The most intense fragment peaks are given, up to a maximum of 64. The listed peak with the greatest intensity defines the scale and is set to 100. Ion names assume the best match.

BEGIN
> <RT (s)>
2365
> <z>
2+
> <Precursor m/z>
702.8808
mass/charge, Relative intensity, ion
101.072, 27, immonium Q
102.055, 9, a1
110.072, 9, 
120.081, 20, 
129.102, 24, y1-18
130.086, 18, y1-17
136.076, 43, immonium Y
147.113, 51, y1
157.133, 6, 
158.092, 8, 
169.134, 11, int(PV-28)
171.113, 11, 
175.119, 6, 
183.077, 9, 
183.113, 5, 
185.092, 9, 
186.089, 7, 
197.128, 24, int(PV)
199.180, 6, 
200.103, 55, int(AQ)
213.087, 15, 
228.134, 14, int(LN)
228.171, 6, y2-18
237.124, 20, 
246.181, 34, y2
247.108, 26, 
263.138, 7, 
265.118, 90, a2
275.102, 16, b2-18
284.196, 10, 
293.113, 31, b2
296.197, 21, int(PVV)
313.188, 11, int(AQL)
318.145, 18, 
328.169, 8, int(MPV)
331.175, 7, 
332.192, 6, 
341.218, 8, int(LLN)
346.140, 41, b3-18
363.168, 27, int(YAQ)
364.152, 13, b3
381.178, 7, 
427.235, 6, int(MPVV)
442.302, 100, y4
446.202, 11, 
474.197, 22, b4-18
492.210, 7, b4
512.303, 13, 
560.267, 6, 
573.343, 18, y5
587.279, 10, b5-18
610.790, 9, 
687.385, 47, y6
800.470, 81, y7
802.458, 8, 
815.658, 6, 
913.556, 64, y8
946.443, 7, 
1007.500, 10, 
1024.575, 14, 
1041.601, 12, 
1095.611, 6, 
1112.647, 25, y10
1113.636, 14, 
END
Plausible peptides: {"EYAQLLNMPVVK": 0.99}
PTMs: none | Monoisotopic mass: 1403.7483 Da | Mass error: -0.9 ppm | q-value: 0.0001 | Protein match: HAUS augmin-like complex subunit 3 (Haus3, Q8QZX2) | Order not fixed by the main ion series: E1-Y2, P9-V10

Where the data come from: organism=Mus musculus. Sample conditions: strain: B16F10; material: cells; genotype: stable expression of TurboID-MFN2; extract: streptavidin pull-down of biotinylated proteins. Protease for the digest: trypsin. Mass spectrometer: Q Exactive. Fragmentation method: HCD.